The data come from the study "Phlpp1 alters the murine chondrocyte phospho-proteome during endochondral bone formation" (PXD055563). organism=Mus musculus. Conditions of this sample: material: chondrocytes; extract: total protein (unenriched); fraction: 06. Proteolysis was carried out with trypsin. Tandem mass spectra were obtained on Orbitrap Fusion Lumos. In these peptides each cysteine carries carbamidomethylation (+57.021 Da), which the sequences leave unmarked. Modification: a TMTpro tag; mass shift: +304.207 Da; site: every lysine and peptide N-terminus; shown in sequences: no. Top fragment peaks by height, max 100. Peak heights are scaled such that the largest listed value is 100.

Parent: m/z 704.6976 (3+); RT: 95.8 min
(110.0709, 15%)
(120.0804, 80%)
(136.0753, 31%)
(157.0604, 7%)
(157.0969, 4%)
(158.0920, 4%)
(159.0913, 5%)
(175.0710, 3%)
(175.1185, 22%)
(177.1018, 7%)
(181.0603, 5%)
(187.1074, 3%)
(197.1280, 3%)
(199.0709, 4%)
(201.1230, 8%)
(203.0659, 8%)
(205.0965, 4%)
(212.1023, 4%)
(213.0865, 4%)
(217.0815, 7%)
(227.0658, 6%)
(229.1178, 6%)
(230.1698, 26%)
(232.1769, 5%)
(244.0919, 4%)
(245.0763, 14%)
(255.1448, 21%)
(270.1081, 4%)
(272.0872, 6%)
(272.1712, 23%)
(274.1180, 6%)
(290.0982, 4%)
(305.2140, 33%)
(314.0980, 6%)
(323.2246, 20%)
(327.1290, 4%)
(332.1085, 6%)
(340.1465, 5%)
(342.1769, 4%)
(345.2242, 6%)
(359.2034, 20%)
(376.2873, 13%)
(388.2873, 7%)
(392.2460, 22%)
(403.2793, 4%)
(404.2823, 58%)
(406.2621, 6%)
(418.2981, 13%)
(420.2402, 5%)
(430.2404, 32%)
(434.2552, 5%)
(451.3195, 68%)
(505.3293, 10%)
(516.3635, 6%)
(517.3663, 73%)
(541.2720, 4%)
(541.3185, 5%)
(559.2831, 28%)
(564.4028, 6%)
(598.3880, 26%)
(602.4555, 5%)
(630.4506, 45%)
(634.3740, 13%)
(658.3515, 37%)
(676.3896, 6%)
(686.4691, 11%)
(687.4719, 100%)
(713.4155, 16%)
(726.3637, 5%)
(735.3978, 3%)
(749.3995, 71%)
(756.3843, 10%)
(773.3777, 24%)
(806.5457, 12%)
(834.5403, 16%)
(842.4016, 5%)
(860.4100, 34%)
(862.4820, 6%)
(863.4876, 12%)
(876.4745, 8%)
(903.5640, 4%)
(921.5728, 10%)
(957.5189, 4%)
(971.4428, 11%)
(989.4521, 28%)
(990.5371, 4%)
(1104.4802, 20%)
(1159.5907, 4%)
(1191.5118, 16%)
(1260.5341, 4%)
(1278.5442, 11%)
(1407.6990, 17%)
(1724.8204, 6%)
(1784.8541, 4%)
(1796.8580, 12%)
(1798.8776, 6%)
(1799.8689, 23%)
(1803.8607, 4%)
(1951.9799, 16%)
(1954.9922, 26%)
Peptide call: VLLGFSSDESDVEASPR 0.99
Calculated mass: 2111.0707 Da
Error: +0.1 ppm
Matched intensity: 59%
Bond coverage: 16 of 16
Protein: Inner nuclear membrane protein Man1 (Lemd3, Q9WU40)
Location: 131-147
Protein's organism: Mus musculus
Observed mass: 2111.071 Da
Order not shown by the fragments: none
Assignments: imm F (120.0804); internal-SS-H2O (157.0604); y1-NH3 (158.0920); internal-SS (175.0710); y1 (175.1185); internal-GF-CO (177.1018); internal-ES-H2O (199.0709); internal-VE-CO (201.1230); internal-SD (203.0659); internal-GF (205.0965); internal-ES (217.0815); internal-DE-H2O (227.0658); internal-VE (229.1178); internal-DE (245.0763); y2-NH3 (255.1448); internal-SSD-H2O (272.0872); y2 (272.1712); internal-SSD (290.0982); intact tag (305.2140); internal-SDE-H2O (314.0980); internal-SDE (332.1085); y3-NH3 (342.1769); y3 (359.2034); a1 (376.2873); b1 (404.2823); y4 (430.2404); b2 (517.3663); y5-H2O (541.2720); y5 (559.2831); a3 (602.4555); b3 (630.4506); y6 (658.3515); b4 (687.4719); y7 (773.3777); a5 (806.5457); b5 (834.5403); y8-H2O (842.4016); y8 (860.4100); b6-H2O (903.5640); b6 (921.5728); y9-H2O (971.4428); y9 (989.4521); y10 (1104.4802); y11 (1191.5118); y12-H2O (1260.5341); y12 (1278.5442)